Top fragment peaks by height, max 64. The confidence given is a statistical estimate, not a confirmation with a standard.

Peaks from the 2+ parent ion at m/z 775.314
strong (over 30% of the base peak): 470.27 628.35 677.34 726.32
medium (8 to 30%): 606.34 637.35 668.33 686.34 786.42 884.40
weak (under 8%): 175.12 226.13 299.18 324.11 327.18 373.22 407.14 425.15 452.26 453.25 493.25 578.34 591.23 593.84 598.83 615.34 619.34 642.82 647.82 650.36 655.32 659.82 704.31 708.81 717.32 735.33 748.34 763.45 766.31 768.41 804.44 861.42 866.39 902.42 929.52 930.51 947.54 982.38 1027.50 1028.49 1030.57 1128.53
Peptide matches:
#1 S(ph)RTPS(ph)LPT(ph)PPTR (moderate, 65%)
#2 S(ph)RT(ph)PSLPT(ph)PPTR (very low, 35%)
These differ only in where the modification sits.
Source protein: Microtubule-associated protein tau (MAPT, P10636); Location: 527-538; Protein's organism: Homo sapiens; Neutral mass: 1548.613 Da
Interpreted peaks (first sequence): 175.12 y1, 373.22 y3, 470.27 y4, 748.34 y6, 861.42 y7, 324.11 b2, 425.15 b3, 452.26 y4-H2O, 453.25 y4-NH3, 650.36 y6-H3PO4, 763.45 y7-H3PO4, 1027.50 y9-H3PO4, 1128.53 y10-H3PO4, 642.82 y11-H3PO4^2, 226.13 b2-H3PO4, 327.18 b3-H3PO4, 407.14 b3-H2O, 591.23 b5-H3PO4, 704.31 b6-H3PO4, 982.38 b8-H3PO4, 726.32 p-H3PO4^2, 766.31 p-H2O^2

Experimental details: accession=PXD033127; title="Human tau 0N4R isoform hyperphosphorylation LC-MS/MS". The sample analysed here came from Homo sapiens. Recorded for this sample: material: recombinant tau 0N4R protein; genotype: wild type tau; treatment: PKA then GSK-3beta phosphorylation. enzyme=trypsin. These spectra were measured on Q Exactive.